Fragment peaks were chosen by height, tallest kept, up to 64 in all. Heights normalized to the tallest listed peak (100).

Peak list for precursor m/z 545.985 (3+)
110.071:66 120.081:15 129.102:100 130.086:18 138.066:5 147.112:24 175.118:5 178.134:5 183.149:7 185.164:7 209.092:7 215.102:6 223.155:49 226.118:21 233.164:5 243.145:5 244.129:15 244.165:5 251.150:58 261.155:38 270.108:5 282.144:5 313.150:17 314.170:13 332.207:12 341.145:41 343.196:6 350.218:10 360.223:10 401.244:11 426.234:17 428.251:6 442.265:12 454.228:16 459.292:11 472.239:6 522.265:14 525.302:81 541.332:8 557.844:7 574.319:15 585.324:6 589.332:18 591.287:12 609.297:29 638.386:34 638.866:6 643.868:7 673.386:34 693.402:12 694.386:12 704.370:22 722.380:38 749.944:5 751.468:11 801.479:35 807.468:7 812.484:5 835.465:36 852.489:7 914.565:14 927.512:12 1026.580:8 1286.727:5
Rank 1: HLVGDSLIKVDVVNK - almost certain, 99%
Modified residues: none
Theoretical neutral mass: 1634.9356 Da
Share of listed intensity explained: 68%
Cleavages seen: 13 of 14
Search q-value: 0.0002
From protein: Carotenoid-cleaving dioxygenase, mitochondrial (BCO2, Q9BYV7)
Protein positions: 488-502
Protein's organism: Homo sapiens
Neutral mass: 1634.933 Da
Residues whose order the peaks leave open: G4-D5
Peak assignments: 110.07 imm H; 129.10 y1-18; 130.09 y1-17; 147.11 y1; 215.10 int(VD); 223.16 a2; 243.15 y2-18; 244.13 y2-17; 251.15 b2; 261.16 y2; 314.17 int(VDV); 332.21 b3-18; 343.20 y3-17; 350.22 b3; 360.22 y3; 401.24 y7^2+; 442.27 y4-17; 459.29 y4; 522.27 b5; 557.84 y10^2+; 574.32 y5; 589.33 b11^2+; 591.29 b6-18; 609.30 b6; 638.87 b12^2+; 643.87 y12^2+; 673.39 y6; 693.40 y13^2+; 694.39 a7; 704.37 b7-18; 722.38 b7; 749.94 y14^2+; 801.48 y7; 807.47 a8; 835.47 b8; 914.57 y8; 1286.73 y12

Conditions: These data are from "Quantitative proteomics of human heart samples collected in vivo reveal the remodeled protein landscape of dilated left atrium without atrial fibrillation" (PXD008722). This sample is of Homo sapiens origin. Sample conditions: material: right atrium biopsy; clinical group: mitral valve regurgitation; fraction: 12. Digested with trypsin. Instrument = Q Exactive; fragmentation = HCD.